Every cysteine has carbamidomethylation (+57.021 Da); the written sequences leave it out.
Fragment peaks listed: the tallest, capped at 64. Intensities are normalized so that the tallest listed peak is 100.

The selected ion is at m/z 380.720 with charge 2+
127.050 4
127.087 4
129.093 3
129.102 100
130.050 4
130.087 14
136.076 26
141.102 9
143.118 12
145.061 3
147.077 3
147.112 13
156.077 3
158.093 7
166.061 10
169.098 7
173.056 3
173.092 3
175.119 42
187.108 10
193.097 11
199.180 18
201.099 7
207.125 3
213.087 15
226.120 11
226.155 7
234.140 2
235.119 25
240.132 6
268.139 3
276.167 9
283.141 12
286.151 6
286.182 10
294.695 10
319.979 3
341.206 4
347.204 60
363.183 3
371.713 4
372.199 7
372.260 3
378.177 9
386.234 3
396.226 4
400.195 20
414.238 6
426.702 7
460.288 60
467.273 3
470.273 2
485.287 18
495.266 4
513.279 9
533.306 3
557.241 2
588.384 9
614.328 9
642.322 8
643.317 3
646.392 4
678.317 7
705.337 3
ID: GDKIATR (high, 98%)
Mods: none | Chemical formula: C31H57N11O11 | Monoisotopic mass: 759.4239 Da | Bonds covered: 5 of 6 | Precursor neutral mass: 759.425 Da | Stretches of unproven order: G1-D2
Assignments: 145.061 is a2, 158.093 is y1-NH3, 173.056 is b2, 175.119 is y1, 276.167 is y2, 283.141 is b3-H2O, 286.182 is y5-NH3^2, 294.695 is y5^2, 347.204 is y3, 371.713 is precursor-H2O^2, 396.226 is b4-H2O, 414.238 is b4, 460.288 is y4, 588.384 is y5

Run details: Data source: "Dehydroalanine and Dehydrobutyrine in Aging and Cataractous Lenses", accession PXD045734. Sample: Homo sapiens. The proteins were cleaved with trypsin. Instrument: Q Exactive; fragmentation: HCD.